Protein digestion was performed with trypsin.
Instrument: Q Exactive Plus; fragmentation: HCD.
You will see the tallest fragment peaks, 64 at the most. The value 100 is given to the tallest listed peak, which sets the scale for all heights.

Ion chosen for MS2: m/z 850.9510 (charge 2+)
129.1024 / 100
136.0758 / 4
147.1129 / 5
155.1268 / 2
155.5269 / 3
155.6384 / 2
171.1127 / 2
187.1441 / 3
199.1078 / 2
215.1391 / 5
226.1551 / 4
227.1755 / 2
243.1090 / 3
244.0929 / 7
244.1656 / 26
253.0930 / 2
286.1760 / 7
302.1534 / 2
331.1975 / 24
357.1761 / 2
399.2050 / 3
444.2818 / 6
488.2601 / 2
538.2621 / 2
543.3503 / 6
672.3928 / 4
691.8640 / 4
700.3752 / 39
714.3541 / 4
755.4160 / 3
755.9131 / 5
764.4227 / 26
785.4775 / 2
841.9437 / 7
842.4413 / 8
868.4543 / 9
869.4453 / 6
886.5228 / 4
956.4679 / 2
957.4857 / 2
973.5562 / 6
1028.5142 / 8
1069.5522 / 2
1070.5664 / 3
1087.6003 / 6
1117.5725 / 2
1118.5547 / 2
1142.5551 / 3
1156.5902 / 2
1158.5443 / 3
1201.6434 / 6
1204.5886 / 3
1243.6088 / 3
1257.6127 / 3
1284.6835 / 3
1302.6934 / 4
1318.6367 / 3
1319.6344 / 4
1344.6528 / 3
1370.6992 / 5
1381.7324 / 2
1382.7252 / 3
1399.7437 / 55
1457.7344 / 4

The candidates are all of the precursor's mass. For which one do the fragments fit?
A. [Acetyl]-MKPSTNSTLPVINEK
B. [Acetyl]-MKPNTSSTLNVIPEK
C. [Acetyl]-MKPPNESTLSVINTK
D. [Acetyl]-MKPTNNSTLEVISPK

D ([Acetyl]-MKPTNNSTLEVISPK). Matching the b and y ions to the spectrum gives 7 for A, 8 for B, 7 for C and 21 for D.

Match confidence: very high, 99%
Peak labels: y1-H2O (129.1024), y1 (147.1129), int(PT-CO) (171.1127), int(TL-CO) (187.1441), int(PT) (199.1078), int(TL) (215.1391), y2-H2O (226.1551), y2 (244.1656), b2 (302.1534), y3 (331.1975), b3 (399.2050), y4 (444.2818), y5 (543.3503), y6 (672.3928), y13-NH3++ (691.8640), y13++ (700.3752), y14-H2O++ (755.4160), y14-NH3++ (755.9131), y14++ (764.4227), y7 (785.4775), precursor-H2O++ (841.9437), precursor-NH3++ (842.4413), y8 (886.5228), y9 (973.5562), y10-NH3 (1070.5664), y10 (1087.6003), b10 (1158.5443), y11 (1201.6434), b11 (1257.6127), y12-H2O (1284.6835), y12 (1302.6934), b12 (1370.6992), y13-H2O (1381.7324), y13-NH3 (1382.7252), y13 (1399.7437), b13 (1457.7344)